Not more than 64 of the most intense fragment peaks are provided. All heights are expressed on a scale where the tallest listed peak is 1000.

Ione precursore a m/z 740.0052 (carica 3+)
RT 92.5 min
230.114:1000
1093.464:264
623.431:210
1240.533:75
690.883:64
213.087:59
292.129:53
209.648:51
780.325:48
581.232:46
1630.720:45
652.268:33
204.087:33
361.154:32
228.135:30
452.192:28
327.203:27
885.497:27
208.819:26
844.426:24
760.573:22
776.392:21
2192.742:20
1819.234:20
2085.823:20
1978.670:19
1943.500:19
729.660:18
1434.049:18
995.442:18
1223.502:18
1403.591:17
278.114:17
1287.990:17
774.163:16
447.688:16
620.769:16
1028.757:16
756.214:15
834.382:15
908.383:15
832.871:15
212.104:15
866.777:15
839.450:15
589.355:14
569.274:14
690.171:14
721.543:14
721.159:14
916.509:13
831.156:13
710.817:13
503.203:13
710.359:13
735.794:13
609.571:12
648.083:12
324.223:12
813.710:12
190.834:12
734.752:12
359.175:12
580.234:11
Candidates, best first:
1. AQHDEAQQNAFYQVLNMPN (99%)
Chemical formula: C95H140N28O32S; Intensity explained: 65%; Cleavages seen: 11 of 18; Protein: Immunoglobulin G-binding protein A (spa, P38507); Protein's organism: Staphylococcus aureus; Observed mass: 2216.994 Da
Assignments: 230.114 = y2 | 361.154 = y3 | 452.192 = b4 | 581.232 = b5 | 652.268 = b6 | 780.325 = b7 | 908.383 = b8 | 1093.464 = b10 | 1240.533 = b11 | 620.769 = b11++ | 1403.591 = b12 | 1630.720 = b14 | 212.104 = y2-H2O | 213.087 = y2-NH3 | 503.203 = b9-NH3++ | 1223.502 = b11-NH3 | 228.135 = QV internal | 292.129 = YQ internal | 327.203 = VLN internal | 359.175 = LNM internal

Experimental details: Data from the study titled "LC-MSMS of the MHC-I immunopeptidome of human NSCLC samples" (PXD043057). The sample under study is from Homo sapiens. No protease digestion was performed before the peptides were measured. The measurements were made on orbitrap.